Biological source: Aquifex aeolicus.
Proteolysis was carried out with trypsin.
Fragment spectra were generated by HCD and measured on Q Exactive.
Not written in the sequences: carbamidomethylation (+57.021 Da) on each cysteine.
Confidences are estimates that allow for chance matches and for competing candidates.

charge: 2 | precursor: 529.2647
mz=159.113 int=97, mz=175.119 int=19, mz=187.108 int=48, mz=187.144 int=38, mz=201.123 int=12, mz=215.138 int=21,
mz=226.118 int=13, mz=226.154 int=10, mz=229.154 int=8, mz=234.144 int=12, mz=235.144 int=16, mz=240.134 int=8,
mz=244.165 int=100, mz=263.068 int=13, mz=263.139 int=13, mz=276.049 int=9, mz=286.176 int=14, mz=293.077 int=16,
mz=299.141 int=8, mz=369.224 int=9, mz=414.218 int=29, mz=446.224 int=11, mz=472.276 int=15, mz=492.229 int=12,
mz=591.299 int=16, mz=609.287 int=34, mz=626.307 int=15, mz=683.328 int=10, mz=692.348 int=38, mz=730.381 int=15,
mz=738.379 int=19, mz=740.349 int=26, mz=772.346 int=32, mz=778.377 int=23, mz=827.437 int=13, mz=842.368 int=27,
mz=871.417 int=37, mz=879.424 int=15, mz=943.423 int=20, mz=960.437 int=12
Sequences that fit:
* SVVYYSDPK (confidence 0.99)
Modified residues: none
Chemical formula: C49H72N10O16
Theoretical neutral mass: 1056.5128 Da
Precursor mass error: +2.0 ppm
Precursor neutral mass: 1056.515 Da
Cleavage: one end was not made by the enzyme
Residues the ladder does not order: S1-V2, S6-D7, P8-K9
Peak identities: 244.165 [y2], 446.224 [y4], 609.287 [y5], 772.346 [y6], 871.417 [y7], 187.108 [b2], 286.176 [b3], 226.154 [y2-H2O], 159.113 [a2], 235.144 [int(VY-CO)], 263.139 [int(VY)]